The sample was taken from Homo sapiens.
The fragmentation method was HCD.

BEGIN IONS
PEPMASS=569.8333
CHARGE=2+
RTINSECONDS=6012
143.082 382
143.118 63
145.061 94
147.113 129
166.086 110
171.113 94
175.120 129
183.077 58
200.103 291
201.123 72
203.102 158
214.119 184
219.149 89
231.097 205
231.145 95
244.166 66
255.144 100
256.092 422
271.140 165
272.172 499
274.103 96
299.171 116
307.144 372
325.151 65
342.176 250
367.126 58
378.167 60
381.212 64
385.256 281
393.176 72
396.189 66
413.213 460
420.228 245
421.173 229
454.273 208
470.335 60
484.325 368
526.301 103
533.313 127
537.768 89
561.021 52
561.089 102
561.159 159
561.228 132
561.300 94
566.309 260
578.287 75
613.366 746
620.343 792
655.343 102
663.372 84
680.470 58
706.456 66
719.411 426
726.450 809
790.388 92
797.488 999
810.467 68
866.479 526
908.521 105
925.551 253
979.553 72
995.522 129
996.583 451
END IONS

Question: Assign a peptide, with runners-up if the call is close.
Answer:
#1 (carb)-VAQALEVIPR, very strong, 99%

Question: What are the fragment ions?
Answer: 143.082 -> b1, 175.120 -> y1, 200.103 -> internal AQ, 214.119 -> b2, 255.144 -> y2-17, 271.140 -> internal AQA, 272.172 -> y2, 325.151 -> b3-17, 342.176 -> b3, 385.256 -> y3, 396.189 -> b4-17, 413.213 -> b4, 454.273 -> y8-18(2+), 484.325 -> y4, 526.301 -> b5, 613.366 -> y5, 655.343 -> b6, 726.450 -> y6, 797.488 -> y7, 908.521 -> y8-17, 925.551 -> y8, 979.553 -> y9-17, 996.583 -> y9

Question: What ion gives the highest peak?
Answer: The ion at m/z 797.488 is y7, corresponding to the last 7 residues (ALEVIPR), charge 1+.

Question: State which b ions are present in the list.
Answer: b1, b2, b3, b4, b5 and b6.